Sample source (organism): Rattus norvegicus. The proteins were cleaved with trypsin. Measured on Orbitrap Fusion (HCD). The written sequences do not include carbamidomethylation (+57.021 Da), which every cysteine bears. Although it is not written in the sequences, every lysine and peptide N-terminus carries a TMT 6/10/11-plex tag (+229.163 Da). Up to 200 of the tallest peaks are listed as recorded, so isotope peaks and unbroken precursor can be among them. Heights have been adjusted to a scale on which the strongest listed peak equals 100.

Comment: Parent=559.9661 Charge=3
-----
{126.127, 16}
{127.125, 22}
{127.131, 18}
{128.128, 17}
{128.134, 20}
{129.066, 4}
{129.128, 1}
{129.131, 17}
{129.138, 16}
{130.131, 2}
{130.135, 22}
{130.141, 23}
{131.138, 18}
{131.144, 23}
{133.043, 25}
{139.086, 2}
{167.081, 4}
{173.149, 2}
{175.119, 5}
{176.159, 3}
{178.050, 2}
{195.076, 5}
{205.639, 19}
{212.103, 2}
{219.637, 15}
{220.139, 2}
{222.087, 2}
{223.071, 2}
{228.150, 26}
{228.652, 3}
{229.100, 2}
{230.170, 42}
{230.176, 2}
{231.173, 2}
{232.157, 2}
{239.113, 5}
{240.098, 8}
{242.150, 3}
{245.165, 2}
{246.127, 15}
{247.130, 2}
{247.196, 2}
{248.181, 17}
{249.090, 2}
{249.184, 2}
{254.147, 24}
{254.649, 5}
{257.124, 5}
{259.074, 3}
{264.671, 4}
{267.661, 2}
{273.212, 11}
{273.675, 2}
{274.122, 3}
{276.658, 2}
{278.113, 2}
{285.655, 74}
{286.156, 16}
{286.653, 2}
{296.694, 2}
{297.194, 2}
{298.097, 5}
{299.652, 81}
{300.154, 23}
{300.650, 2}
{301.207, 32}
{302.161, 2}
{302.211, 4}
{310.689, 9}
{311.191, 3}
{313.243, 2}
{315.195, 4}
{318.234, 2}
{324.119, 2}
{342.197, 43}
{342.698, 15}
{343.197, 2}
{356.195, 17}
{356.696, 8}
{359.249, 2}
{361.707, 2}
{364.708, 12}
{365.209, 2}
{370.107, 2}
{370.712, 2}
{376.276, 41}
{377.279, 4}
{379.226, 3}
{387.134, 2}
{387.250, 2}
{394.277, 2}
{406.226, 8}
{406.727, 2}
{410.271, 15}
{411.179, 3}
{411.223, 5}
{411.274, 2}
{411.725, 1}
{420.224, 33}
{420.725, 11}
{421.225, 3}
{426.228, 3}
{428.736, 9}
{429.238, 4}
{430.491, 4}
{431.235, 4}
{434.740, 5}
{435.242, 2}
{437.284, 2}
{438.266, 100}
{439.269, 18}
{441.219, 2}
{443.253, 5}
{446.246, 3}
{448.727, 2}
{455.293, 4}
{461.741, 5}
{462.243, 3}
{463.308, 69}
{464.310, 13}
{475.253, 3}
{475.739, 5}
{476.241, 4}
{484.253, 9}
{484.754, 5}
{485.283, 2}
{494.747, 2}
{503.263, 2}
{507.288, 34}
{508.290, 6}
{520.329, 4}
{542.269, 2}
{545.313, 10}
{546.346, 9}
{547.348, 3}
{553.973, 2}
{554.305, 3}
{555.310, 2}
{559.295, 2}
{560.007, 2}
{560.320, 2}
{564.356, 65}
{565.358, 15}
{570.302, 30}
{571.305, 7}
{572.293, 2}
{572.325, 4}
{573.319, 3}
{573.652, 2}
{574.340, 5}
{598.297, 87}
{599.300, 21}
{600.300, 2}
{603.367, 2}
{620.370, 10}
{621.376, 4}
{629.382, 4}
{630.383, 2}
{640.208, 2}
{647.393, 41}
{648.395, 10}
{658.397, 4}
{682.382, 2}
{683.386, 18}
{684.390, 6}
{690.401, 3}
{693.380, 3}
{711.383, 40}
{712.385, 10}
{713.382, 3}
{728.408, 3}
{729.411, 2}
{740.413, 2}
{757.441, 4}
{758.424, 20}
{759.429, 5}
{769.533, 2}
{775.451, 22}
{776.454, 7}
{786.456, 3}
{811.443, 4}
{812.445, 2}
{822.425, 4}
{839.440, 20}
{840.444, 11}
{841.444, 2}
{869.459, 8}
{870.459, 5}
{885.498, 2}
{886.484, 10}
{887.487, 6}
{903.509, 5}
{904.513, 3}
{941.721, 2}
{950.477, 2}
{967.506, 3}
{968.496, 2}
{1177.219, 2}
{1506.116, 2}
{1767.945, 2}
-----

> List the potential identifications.
AHCIQQM[Oxidation]TSK
P(correct): 99%

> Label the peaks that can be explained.
438.266 b2, 598.297 b3, 299.652 b3^2+, 463.308 y2, 564.356 y3, 230.170 tag ion, 647.393 y4-64, 376.276 y1, 711.383 b4, 420.224 b5^2+, 301.207 b1, 570.302 a3, 133.043 imm. C(cam), 130.141 reporter, 300.154 b3^2+ isotope, 131.144 reporter, 127.125 reporter, 130.135 reporter, 775.451 y5-64, 599.300 b3 isotope, 128.134 reporter, 839.440 b5, 131.138 reporter, 439.269 b2 isotope, 683.386 a4, 127.131 reporter, 128.128 reporter, 129.131 reporter, 356.195 b4^2+, 129.138 reporter, 126.127 reporter, 219.637 b2^2+, 410.271 a2, 565.358 y3 isotope, 246.127 internal CI-28, 464.310 y2 isotope, 840.444 b5 isotope, 420.725 b5^2+ isotope, 273.212 a1, 712.385 b4 isotope, 648.395 y4-64 isotope, 484.253 b6^2+, 546.346 y3-18, 356.696 b4^2+ isotope, 571.305 a3 isotope, 776.454 y5-64 isotope, 684.390 a4 isotope, 475.739 b6-17^2+, 484.754 b6^2+ isotope, 903.509 y6-64, 411.223 b5-18^2+, 298.097 internal HC, 257.124 internal QQ, 811.443 a5, 377.279 y1 isotope, 476.241 b6-17^2+ isotope, 302.211 b1 isotope, 475.253 b6-18^2+, 547.348 y3-18 isotope, 242.150 internal IQ, 904.513 y6-64 isotope, 967.506 b6, 411.179 internal HCI, 713.382 b4 2nd isotope, 693.380 y4-18, 274.122 internal CI, 421.225 b5^2+ 2nd isotope, 220.139 b2^2+ isotope, 231.173 tag ion isotope, 411.274 a2 isotope, 359.249 y1-17, 249.090 internal M[Oxidation]T, 812.445 a5 isotope, 841.444 b5 2nd isotope, 273.675 y3-18^2+, 600.300 b3 2nd isotope, 950.477 b6-17, 130.131 reporter, 232.157 y2^2+, 247.130 internal CI-28 isotope, 411.725 b5-18^2+ isotope, 129.128 reporter

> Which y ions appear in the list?
y1, y2 and y3.